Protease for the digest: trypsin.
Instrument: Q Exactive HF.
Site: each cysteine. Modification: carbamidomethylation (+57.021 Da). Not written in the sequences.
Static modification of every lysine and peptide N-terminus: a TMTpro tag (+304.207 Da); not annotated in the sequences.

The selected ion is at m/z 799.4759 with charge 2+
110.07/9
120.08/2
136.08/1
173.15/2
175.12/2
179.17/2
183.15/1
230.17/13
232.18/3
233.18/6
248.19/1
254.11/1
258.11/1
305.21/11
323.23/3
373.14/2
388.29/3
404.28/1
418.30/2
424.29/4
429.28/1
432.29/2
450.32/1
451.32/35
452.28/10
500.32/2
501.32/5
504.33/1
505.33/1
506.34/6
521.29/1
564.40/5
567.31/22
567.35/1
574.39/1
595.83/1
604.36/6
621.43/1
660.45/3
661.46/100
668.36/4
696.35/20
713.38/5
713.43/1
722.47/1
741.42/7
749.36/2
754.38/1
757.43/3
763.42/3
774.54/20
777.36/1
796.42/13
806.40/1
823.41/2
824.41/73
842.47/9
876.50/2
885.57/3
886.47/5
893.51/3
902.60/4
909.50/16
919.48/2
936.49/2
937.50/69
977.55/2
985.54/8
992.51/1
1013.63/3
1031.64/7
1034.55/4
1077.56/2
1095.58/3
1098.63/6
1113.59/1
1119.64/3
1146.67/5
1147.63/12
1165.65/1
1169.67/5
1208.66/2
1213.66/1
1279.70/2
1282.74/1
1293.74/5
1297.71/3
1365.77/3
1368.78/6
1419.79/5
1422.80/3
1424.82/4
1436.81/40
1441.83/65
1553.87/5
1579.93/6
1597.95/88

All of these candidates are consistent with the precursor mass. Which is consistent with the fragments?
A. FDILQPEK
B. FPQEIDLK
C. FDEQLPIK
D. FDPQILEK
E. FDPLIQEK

C, i.e. FDEQLPIK. Matched b and y ions stand at 6 for A, 6 for B, 14 for C, 6 for D and 6 for E.

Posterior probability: 99%
Marked peaks: 661.46 = y(3), 1597.95 = precursor, 824.41 = b(4), 937.50 = b(5), 451.32 = y(1), 567.31 = b(2), 696.35 = b(3), 774.54 = y(4), 909.50 = a(5), 796.42 = a(4), 1147.63 = b(7), 305.21 = intact tag, 452.28 = b(1), 1031.64 = y(6), 1146.67 = y(7), 564.40 = y(2), 902.60 = y(5), 1034.55 = b(6), 668.36 = a(3), 424.29 = a(1), 1119.64 = a(7), 885.57 = y(5)-NH3, 1013.63 = y(6)-H2O, 373.14 = internal DEQ, 919.48 = b(5)-H2O, 120.08 = immonium F, 258.11 = internal EQ, 806.40 = b(4)-H2O